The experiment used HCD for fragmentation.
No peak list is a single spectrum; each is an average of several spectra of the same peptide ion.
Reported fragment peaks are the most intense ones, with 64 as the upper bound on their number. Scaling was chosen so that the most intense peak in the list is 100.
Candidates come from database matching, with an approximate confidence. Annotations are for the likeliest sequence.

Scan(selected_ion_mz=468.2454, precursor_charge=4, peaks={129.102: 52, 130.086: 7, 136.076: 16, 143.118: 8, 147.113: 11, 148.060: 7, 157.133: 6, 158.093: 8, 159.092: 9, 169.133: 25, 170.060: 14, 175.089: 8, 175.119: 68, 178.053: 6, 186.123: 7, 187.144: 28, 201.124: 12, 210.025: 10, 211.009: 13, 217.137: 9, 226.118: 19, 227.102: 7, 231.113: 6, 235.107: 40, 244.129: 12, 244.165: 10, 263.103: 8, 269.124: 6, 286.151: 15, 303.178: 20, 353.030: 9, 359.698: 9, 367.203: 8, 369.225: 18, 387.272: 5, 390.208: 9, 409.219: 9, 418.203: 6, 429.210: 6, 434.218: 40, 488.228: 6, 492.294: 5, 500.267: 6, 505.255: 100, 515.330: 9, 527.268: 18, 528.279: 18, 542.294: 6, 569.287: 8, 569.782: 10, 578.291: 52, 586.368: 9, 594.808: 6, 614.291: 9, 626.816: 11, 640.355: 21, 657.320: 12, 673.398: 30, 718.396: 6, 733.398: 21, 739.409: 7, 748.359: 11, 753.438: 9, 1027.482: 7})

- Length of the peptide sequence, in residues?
  A total of 16 residues.

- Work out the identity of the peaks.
  175.119 = y1 +R, 303.178 = y2 +Q, 434.218 = y3 +M, 505.255 = y4 +A, 500.267 = y13^3, 244.129 = b2 +KD, 429.210 = b4 +QG, 542.294 = b5 +I, 657.320 = b6 +D, 578.291 = b10^2, 626.816 = b11^2 +P, 158.093 = y1-NH3, 286.151 = y2-NH3, 488.228 = y4-NH3, 226.118 = b2-H2O, 227.102 = b2-NH3, 569.287 = b10-H2O^2, 569.782 = b10-NH3^2

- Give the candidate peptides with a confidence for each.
  KDQGIDLRNDPLAMQR
Probability correct: 99%

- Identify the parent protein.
  Chaperone protein DnaK (dnaK, P0A6Y8), residues 246 to 261.

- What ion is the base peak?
  The ion y4 gives the peak at m/z 505.255; it corresponds to the last 4 residues (AMQR), charge 1+.

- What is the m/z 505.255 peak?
  The ion observed at m/z 505.255 is y4. It represents the last 4 residues (AMQR), charge 1+.